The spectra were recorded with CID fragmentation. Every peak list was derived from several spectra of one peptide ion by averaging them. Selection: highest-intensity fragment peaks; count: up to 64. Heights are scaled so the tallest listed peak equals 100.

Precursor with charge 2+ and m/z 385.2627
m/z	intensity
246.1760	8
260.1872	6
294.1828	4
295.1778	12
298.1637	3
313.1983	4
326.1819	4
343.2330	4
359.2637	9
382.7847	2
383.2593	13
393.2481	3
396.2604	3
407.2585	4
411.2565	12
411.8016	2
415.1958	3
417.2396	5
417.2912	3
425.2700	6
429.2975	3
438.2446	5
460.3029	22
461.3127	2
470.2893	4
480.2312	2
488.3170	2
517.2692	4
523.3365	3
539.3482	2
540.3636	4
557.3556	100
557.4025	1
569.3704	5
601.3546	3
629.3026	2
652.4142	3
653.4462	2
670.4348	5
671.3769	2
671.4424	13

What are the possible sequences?
VLPTIVK
Confidence: 0.99

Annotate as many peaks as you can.
* 557.3556 = y(5)
* 460.3029 = y(4)
* 383.2593 = a(4)
* 411.2565 = b(4)
* 359.2637 = y(3)
* 246.1760 = y(2)
* 425.2700 = int. LPTI
* 670.4348 = y(6)
* 393.2481 = b(4)-H2O
* 461.3127 = y(4)+i
* 539.3482 = y(5)-H2O

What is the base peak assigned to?
The ion observed at m/z 557.3556 is y(5). It represents the last 5 residues (PTIVK), charge 1+.

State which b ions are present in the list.
b4.

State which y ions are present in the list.
y2, y3, y4, y5 and y6.

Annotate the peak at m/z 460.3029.
m/z 460.3029 is identified as y(4), representing the last 4 residues (TIVK), charge 1+.